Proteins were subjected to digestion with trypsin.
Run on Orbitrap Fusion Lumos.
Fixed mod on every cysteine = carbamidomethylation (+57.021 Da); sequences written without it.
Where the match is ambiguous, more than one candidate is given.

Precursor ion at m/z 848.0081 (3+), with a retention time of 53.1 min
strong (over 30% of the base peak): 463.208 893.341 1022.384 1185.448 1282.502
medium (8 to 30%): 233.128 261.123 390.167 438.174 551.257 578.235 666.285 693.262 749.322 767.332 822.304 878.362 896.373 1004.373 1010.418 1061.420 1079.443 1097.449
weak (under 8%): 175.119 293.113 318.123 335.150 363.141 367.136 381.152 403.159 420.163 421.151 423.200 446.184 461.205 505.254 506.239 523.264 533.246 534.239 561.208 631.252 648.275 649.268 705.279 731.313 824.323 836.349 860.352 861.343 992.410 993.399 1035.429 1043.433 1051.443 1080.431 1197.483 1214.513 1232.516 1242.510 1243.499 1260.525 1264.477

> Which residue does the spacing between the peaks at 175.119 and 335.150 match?
A difference of 160.031 is observed; it matches cysteine (C) with carbamidomethylation, residue mass 160.031.

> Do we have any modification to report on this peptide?
No, none.

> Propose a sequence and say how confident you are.
#1 ENHGIDTENSYPYEAEDDQCR - confident, 99%

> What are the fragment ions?
175.119 = y1 | 233.128 = YP-28 internal | 261.123 = YP internal | 293.113 = YE internal | 318.123 = y2-17 | 335.150 = y2 | 363.141 = b3-18 | 381.152 = b3 | 390.167 = PYE internal | 420.163 = b4-18 | 423.200 = HGID internal | 438.174 = b4 | 446.184 = y3-17 | 461.205 = PYEA internal | 463.208 = y3 | 523.264 = a5 | 533.246 = b5-18 | 551.257 = b5 | 561.208 = y4-17 | 578.235 = y4 | 648.275 = b6-18 | 666.285 = b6 | 693.262 = y5 | 749.322 = b7-18 | 767.332 = b7 | 822.304 = y6 | 878.362 = b8-18 | 893.341 = y7 | 896.373 = b8 | 992.410 = b9-18 | 993.399 = b9-17 | 1004.373 = y8-18 | 1010.418 = b9 | 1022.384 = y8 | 1079.443 = b10-18 | 1080.431 = b10-17 | 1097.449 = b10 | 1185.448 = y9 | 1242.510 = b11-18 | 1282.502 = y10

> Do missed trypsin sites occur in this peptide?
Count: 0.

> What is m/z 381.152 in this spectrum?
m/z 381.152 is assigned as b3, that is, the first 3 residues (ENH), charge 1+.